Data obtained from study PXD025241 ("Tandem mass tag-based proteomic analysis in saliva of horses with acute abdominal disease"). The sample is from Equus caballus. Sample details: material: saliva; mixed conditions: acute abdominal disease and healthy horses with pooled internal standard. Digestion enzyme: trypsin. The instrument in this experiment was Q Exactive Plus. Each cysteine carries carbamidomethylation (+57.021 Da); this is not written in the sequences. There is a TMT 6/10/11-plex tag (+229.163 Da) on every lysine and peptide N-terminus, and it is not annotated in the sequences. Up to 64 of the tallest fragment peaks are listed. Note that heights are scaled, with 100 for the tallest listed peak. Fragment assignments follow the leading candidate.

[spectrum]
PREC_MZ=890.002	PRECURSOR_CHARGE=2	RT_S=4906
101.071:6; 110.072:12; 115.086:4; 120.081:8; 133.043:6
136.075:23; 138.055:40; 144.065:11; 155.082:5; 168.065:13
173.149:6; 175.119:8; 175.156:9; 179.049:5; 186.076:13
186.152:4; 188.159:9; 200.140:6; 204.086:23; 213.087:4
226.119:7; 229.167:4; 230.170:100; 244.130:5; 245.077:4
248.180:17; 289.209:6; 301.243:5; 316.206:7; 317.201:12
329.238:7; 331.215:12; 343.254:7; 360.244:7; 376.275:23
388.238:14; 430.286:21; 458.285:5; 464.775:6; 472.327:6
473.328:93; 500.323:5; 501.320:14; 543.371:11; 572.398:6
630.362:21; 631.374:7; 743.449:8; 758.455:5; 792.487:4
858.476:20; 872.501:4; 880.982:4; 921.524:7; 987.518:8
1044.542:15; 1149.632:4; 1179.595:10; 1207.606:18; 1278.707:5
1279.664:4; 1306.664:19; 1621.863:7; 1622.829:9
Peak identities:
376.275,y1 +K
473.328,y2 +P
572.398,y3 +V
792.487,y5 +GY
921.524,y6 +E
1149.632,y8 +LD
317.201,b1 +S
388.238,b2 +A
501.320,b3 +L
630.362,b4 +E
743.449,b5 +L
858.476,b6 +D
987.518,b7 +E
1044.542,b8 +G
1207.606,b9 +Y
1306.664,b10 +V
289.209,a1
360.244,a2
880.982,parent-H2O++
245.077,int(DE)
136.075,imm Y
230.170,cleaved tag
Assignment: SALELDEGYVPK, probability 0.99
Elemental formula: C75[13C]8H133N15[15N]2O25 | Backbone bonds with an ion: 11 of 11 | Source protein: Albumin (ALB, P35747) | Protein positions: 512-523 | Observed mass: 1777.989 Da | Specificity: one end was not made by the enzyme | Residues the ladder does not order: none